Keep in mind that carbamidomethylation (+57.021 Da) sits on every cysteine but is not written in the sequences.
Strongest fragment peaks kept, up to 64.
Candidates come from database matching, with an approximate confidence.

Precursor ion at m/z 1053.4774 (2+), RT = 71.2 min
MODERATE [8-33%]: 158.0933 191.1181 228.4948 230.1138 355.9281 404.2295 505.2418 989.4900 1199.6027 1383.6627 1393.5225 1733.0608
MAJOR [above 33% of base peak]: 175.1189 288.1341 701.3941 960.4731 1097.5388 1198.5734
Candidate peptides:
  YGTDGTQNATHGSDSPISAAR, probability 0.90
PTMs: none
Theoretical neutral mass: 2104.9410 Da
Mass error: -0.4 ppm
Explained intensity: 67%
Cleavages seen: 7 of 20
Neutral mass: 2104.940 Da
Termini: one end was not made by the enzyme
Peak identities:
158.0933 → y1-NH3
175.1189 → y1
230.1138 → internal TQ
404.2295 → y4
701.3941 → y7
960.4731 → y10
1097.5388 → y11
1198.5734 → y12
1383.6627 → y14

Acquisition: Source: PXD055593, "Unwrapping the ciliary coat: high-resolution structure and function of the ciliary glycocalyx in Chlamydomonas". Material from Chlamydomonas reinhardtii was analysed. Experimental condition: strain: M32; genotype: wild type; material: isolated cilia. Digestion: trypsin. Fragment spectra were generated by HCD and measured on Q Exactive HF.